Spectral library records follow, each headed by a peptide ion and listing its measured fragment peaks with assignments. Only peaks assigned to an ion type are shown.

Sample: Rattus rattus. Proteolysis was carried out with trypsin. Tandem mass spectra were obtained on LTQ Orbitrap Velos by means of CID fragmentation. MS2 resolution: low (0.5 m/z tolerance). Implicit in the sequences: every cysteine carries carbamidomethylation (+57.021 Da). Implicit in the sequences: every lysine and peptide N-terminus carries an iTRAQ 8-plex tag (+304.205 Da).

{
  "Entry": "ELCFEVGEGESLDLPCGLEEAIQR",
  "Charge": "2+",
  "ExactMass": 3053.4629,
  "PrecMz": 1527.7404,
  "mz": [434.3, 487.4, 707.4, 826.5, 854.7, 983.6, 1082.6, 1083.5, 1172.8, 1268.8, 1285.7, 1286.7, 1400.8, 1454.8, 1601.1, 1638.0, 1655.0, 1769.9, 1770.9, 1883.0, 1884.2, 1898.0, 1916.0, 1973.2],
  "I": [649, 122, 76, 95, 170, 237, 671, 69, 440, 175, 999, 489, 255, 801, 224, 45, 91, 753, 692, 839, 470, 36, 246, 345],
  "label": ["b1", "y4", "b3", "a4", "b4", "b5", "b6", "b6 isotope", "y10", "b8", "y11", "y11 isotope", "y12", "b10", "y14", "b12-NH3", "b12", "b13", "b13 isotope", "b14", "b14 isotope", "y17-H2O", "y17", "y18"]
}
Reliability: 99%

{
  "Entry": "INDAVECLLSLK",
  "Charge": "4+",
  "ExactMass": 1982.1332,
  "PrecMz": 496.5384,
  "mz": [282.8, 324.4, 326.4, 359.9, 409.3, 418.4, 419.4, 439.5, 451.4, 452.4, 519.6, 532.4, 553.9, 564.6, 565.5, 575.0, 584.1, 610.5, 633.6, 647.4, 648.4, 651.5, 652.5, 667.1, 701.6, 710.6, 718.4, 719.4, 726.6, 764.5, 817.6, 1106.7],
  "I": [106, 119, 107, 332, 253, 314, 51, 38, 999, 164, 57, 41, 109, 310, 129, 111, 404, 172, 442, 266, 67, 338, 89, 136, 261, 111, 310, 76, 31, 37, 71, 39],
  "label": ["y2++", "b3++", "y3++", "b4++", "b5++", "b1", "b1 isotope", "y5++", "y1", "y1 isotope", "y6++", "b2", "b7++", "y2", "y2 isotope", "y7-H2O++", "y7++", "b8++", "y8++", "b3", "b3 isotope", "y3", "y3 isotope", "b9++", "b10-H2O++", "b10++", "b4", "b4 isotope", "y10++", "y4", "b5", "b7"]
}
Reliability: 99%

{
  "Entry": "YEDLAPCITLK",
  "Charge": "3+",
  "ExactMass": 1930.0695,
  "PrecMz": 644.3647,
  "mz": [448.9, 451.4, 452.3, 509.5, 518.4, 564.4, 565.4, 580.4, 581.3, 610.5, 665.5, 666.5, 675.5, 684.6, 712.4, 732.2, 778.7, 779.6, 825.6, 896.6, 897.5, 1035.7, 1036.6, 1153.6],
  "I": [32, 653, 86, 80, 999, 199, 60, 174, 36, 27, 235, 57, 261, 176, 43, 395, 83, 41, 110, 819, 286, 62, 41, 32],
  "label": ["b5++", "y1", "y1 isotope", "y6-H2O++", "y6++", "y2", "y2 isotope", "b2-NH3", "b2-NH3 isotope", "y8++", "y3", "y3 isotope", "b9-H2O++", "b9++", "b3", "b10-H2O++ or y10++", "y4", "y4 isotope", "b4", "b5", "b5 isotope", "y6", "y6 isotope", "b7"]
}
Reliability: 99%